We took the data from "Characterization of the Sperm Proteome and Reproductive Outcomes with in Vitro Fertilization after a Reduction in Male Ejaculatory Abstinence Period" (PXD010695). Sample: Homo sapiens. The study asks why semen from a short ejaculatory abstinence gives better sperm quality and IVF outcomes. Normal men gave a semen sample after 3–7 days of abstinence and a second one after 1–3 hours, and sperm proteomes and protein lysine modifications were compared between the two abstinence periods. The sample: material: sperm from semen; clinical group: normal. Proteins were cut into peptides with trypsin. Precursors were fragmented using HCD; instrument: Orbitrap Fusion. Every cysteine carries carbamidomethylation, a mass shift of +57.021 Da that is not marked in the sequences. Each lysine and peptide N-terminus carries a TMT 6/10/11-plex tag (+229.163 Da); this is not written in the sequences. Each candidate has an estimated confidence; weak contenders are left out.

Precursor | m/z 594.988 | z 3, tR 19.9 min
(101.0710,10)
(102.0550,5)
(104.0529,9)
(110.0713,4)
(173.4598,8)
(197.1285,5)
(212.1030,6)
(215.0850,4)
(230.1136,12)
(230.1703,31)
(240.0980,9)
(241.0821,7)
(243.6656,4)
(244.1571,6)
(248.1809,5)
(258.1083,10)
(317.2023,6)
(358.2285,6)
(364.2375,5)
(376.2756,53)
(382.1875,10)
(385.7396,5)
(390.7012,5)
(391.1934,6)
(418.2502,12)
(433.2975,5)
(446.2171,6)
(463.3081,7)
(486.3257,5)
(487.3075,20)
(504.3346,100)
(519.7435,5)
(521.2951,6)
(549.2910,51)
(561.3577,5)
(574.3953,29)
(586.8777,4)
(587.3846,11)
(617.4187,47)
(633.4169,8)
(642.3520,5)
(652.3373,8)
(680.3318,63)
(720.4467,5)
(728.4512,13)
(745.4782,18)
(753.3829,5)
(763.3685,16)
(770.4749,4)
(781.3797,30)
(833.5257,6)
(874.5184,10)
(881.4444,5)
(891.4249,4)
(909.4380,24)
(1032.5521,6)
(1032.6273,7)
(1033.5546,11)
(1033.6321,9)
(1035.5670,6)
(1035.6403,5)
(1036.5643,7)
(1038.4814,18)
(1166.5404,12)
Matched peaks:
Imm-Q: 101.0710
Imm-E: 102.0550
Imm-M: 104.0529
int(TQ-H2O): 212.1030
int(TQ): 230.1136
intact tag: 230.1703
int(QE-H2O): 240.0980
y2-NH3++: 244.1571
int(QE): 258.1083
b1: 317.2023
y1: 376.2756
b2: 418.2502
y2-H2O: 486.3257
y2-NH3: 487.3075
y2: 504.3346
a3: 521.2951
b3: 549.2910
y3: 617.4187
a4: 652.3373
b4: 680.3318
y4-NH3: 728.4512
y4: 745.4782
a5: 753.3829
b5-H2O: 763.3685
b5: 781.3797
y5: 874.5184
a6: 881.4444
b6-H2O: 891.4249
b6: 909.4380
b7: 1038.4814
b8: 1166.5404
Candidate: STMMTQEQIQK (99%)
Formula: C69[13C]8H133N17[15N]2O24S2 | Matched intensity: 73% | Cleavages seen: 10 of 10 | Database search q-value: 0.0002 | From protein: Unconventional myosin-VI (MYO6, Q9UM54) | Protein's organism: Homo sapiens | Measured neutral mass: 1781.942 Da | Stretches of unproven order: none